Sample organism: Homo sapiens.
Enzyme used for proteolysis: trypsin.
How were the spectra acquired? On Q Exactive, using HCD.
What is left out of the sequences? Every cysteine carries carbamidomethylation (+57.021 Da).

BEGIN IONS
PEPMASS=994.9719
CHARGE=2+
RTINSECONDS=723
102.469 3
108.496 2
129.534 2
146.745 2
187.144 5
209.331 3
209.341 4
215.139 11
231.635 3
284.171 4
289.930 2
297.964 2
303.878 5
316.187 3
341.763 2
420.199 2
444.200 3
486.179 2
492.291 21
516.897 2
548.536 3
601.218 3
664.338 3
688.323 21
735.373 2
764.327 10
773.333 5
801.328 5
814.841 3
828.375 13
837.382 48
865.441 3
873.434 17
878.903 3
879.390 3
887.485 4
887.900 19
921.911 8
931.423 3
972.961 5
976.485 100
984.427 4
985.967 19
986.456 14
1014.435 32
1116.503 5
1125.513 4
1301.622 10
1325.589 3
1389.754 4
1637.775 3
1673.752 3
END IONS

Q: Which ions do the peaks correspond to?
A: y2 = 284.171, y3 = 444.200, y5 = 688.323, y7 = 873.434, y9 = 1125.513, y11 = 1325.589, y15 = 1673.752, y15^2 = 837.382, y16^2 = 887.900, b2 = 215.139, b3 = 316.187, b7 = 664.338, b8 = 735.373, b11 = 1116.503, b13 = 1301.622, b17^2 = 921.911, y15-H2O^2 = 828.375, y16-H2O^2 = 878.903, y16-NH3^2 = 879.390, a2 = 187.144, parent-H2O^2 = 985.967, parent-NH3^2 = 986.456, int PGGHA = 420.199

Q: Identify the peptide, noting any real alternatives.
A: TLTPGGHAEHDGKPFCHK, 0.99

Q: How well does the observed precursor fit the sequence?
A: We calculate m/z 994.9734, so the error is -1.5 ppm.

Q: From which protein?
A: Cysteine-rich protein 2 (CRIP2, P52943), residues 38 to 55.